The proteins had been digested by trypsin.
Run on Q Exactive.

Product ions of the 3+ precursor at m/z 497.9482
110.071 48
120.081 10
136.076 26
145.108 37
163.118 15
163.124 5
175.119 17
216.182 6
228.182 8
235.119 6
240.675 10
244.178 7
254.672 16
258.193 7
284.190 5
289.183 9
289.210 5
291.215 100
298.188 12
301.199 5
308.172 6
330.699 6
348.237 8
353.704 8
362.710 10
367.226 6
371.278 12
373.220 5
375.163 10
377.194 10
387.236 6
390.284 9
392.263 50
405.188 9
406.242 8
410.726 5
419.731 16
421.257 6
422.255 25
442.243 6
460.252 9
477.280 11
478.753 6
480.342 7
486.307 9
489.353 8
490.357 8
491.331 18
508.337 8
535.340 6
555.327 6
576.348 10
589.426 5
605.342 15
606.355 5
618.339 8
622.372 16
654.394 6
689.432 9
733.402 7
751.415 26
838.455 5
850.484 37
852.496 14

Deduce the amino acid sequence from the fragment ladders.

The precursor is at m/z 497.9482, its charge is 3+, and its neutral mass is 1490.823 Da.

Start at 19.018 (water plus a proton) and follow the y series from the C-terminus:
y1 291.215: +272.197 = K(+144.10)
y2 392.263: +101.048 = T
y3 491.331: +99.068 = V
y4 654.394: +163.063 = Y
Delta (MH+ - last y): 837.44 = a gap, not read here

b ions, from the N-terminus, starting at a proton (1.007):
b1 258.193: +257.186 = L/I with the terminal +144.10
b2 371.278: +113.085 = L/I
b3 508.337: +137.059 = H
b(n) 838.455: +330.118 = a gap, not read here

Partial sequence: [+144.1021]-LLH{330.118}YVTK[+144.1021]. L stands for leucine or isoleucine, which have the same mass.

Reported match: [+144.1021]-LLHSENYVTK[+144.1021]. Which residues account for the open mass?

Gap 330.118 -> SEN (330.118)
Its calculated mass is 1490.834 Da, and the precursor gives 1490.823.

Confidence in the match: 90%
Peak identities: [(291.215, "y1"), (392.263, "y2"), (491.331, "y3"), (654.394, "y4"), (258.193, "b1"), (371.278, "b2"), (508.337, "b3"), (254.672, "b3(2+)"), (298.188, "b4(2+)"), (362.710, "b5(2+)"), (838.455, "b6"), (419.731, "b6(2+)"), (751.415, "y5-NH3"), (289.183, "b4-H2O(2+)"), (353.704, "b5-H2O(2+)"), (410.726, "b6-H2O(2+)"), (480.342, "a3"), (110.071, "imm. H"), (136.076, "imm. Y"), (145.108, "tag ion")]